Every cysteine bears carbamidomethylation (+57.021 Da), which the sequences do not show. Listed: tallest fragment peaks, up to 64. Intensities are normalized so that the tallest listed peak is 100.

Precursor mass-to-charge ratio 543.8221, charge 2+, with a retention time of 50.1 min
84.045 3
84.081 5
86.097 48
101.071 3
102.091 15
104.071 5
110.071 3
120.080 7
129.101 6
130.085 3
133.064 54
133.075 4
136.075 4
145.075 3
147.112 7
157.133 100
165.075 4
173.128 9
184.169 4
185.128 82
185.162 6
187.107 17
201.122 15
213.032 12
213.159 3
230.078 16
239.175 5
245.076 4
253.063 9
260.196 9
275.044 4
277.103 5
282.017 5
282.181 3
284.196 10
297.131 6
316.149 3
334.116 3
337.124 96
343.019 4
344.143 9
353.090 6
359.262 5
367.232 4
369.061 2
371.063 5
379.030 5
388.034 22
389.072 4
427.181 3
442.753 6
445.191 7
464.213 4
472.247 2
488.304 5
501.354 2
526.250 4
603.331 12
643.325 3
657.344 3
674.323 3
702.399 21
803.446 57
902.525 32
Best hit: ALVTVDEVLK
Probability: 0.99
Modifications: none
Monoisotopic mass: 1085.6332 Da
Explained intensity: 53%
Bonds covered: 8 of 9
Protein match: WAP, Kazal, immunoglobulin, Kunitz and NTR domain-containing protein 2 (Wfikkn2, Q7TQN3)
Location: 476-485
Organism: Mus musculus
Residues whose order the peaks leave open: A1-L2
Labelled peaks:
84.045 → imm E-H2O
84.081 → imm K-NH3
86.097 → imm L/I
129.101 → y1-H2O
130.085 → y1-NH3
147.112 → y1
157.133 → a2
173.128 → VT-CO internal
185.128 → b2
185.162 → LV-CO internal
201.122 → VT internal
213.159 → LV internal
245.076 → DE internal
260.196 → y2
284.196 → b3
316.149 → TVD internal
344.143 → VDE internal
359.262 → y3
367.232 → b4-H2O
442.753 → y8-H2O++
445.191 → TVDE internal
488.304 → y4
603.331 → y5
702.399 → y6
803.446 → y7

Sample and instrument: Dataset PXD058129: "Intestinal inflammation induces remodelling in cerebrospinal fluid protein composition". Sample: Mus musculus. Sample details: material: cerebrospinal fluid; extract: ENRICH-iST bead enrichment. The enzyme used for digestion was trypsin. The spectra were recorded on Q Exactive.